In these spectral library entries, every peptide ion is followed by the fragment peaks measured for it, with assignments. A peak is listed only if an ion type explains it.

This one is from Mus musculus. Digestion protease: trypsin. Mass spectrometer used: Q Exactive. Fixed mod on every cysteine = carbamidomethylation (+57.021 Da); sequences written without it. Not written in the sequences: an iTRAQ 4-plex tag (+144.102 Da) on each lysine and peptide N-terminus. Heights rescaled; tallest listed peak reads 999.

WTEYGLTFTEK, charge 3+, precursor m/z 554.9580
120.081 ... 741 Imm-F
136.076 ... 325 Imm-Y
145.108 ... 223 whole tag
221.128 ... 367 int TF-CO
249.123 ... 116 int TF
291.214 ... 719 y1
331.188 ... 230 b1
402.247 ... 254 y2-H2O
420.257 ... 534 y2
432.236 ... 129 b2
503.294 ... 84 y3-H2O
521.305 ... 985 y3
533.284 ... 90 a3
561.279 ... 646 b3
650.362 ... 98 y4-H2O
668.374 ... 398 y4
696.348 ... 157 a4
724.342 ... 293 b4
751.413 ... 69 y5-H2O
769.422 ... 190 y5
781.364 ... 999 b5
866.451 ... 90 a6
894.447 ... 154 b6
977.483 ... 180 b7-H2O
Confidence: very strong

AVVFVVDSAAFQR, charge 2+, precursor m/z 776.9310
120.081 ... 151 Imm-F
145.108 ... 193 whole tag
175.119 ... 324 y1
188.151 ... 202 a1
216.146 ... 686 b1
219.149 ... 82 int VF-CO
247.144 ... 112 int VF
276.135 ... 71 int FQ
286.151 ... 144 y2-NH3
287.220 ... 238 a2
303.177 ... 63 y2
315.215 ... 999 b2
345.140 ... 87 int DSAA
346.212 ... 72 int VVF
386.288 ... 238 a3
414.283 ... 793 b3
433.219 ... 102 y3-NH3
521.282 ... 60 y4
533.358 ... 116 a4
561.352 ... 310 b4
592.322 ... 62 y5
660.421 ... 119 b5
679.352 ... 881 y6
794.379 ... 194 y7
893.448 ... 332 y8
992.516 ... 336 y9
1139.584 ... 579 y10
1238.653 ... 267 y11
1337.721 ... 138 y12
Confidence: very strong